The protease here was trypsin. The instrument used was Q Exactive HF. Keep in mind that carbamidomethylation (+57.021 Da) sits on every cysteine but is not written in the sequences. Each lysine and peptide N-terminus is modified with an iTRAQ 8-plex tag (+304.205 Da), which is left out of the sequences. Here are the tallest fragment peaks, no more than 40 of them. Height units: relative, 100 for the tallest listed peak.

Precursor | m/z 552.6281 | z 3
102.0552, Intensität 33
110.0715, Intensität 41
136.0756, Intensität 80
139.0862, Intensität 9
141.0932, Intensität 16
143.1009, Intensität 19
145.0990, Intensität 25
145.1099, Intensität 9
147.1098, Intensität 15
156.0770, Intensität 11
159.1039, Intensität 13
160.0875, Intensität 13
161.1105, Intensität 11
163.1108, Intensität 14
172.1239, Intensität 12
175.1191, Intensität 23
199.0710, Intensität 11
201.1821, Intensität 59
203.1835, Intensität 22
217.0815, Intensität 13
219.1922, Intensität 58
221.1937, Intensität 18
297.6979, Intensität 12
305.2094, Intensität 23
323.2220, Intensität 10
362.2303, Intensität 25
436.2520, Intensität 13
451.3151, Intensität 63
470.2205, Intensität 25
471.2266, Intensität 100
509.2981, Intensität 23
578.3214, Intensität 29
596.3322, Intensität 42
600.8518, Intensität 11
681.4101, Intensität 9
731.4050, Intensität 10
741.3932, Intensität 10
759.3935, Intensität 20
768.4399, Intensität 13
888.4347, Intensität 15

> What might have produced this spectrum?
GFSYESETK
Reliability: high

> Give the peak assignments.
m/z 136.0756: imm(Y)
m/z 451.3151: y1+
m/z 596.3322: b3+
m/z 102.0552: imm(E)
m/z 578.3214: b3-H2O+
m/z 362.2303: b1+
m/z 305.2094: whole tag
m/z 509.2981: b2+
m/z 759.3935: b4+
m/z 888.4347: b5+
m/z 768.4399: y4+
m/z 741.3932: b4-H2O+
m/z 681.4101: y3+

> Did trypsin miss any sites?
None present.

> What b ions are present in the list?
b1, b2, b3, b4 and b5.